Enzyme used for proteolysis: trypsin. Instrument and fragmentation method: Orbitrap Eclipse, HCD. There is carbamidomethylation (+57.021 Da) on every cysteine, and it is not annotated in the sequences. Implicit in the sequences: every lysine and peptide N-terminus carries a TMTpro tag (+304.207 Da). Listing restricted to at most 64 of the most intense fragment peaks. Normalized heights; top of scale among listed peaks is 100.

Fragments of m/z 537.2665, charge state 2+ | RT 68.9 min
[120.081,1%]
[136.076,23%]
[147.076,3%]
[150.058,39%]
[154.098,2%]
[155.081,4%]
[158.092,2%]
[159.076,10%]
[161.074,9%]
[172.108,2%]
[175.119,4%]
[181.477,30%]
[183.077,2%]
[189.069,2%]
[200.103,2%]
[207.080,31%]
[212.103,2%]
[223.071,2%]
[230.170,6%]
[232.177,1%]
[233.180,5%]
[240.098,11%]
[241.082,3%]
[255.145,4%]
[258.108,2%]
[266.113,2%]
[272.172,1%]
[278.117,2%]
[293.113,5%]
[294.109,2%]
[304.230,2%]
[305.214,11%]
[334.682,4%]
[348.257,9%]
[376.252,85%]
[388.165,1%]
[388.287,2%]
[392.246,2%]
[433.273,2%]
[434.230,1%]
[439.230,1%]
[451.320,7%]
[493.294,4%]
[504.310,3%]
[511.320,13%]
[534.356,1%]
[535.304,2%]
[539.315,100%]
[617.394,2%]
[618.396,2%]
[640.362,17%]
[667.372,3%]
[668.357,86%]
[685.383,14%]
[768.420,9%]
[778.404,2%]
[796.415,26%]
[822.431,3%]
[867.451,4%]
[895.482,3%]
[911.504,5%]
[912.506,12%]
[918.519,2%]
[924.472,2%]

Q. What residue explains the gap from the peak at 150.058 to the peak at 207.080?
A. Observed difference: 57.022. Matching residue: glycine (G). Residue mass: 57.021.

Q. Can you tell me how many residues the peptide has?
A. It has 7 residues.

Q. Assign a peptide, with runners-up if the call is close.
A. AYEQAGM (98%)

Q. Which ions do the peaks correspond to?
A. Y immonium 136.076; y1 150.058; internal QA-CO 172.108; y2-H2O 189.069; internal QA 200.103; y2 207.080; internal EQ-H2O 240.098; internal EQ 258.108; y3 278.117; internal YE 293.113; tag ion 305.214; a1 348.257; b1 376.252; y4-H2O 388.165; a2 511.320; b2 539.315; a3 640.362; b3 668.357; a4 768.420; b4-H2O 778.404; b4 796.415; b5 867.451; b6 924.472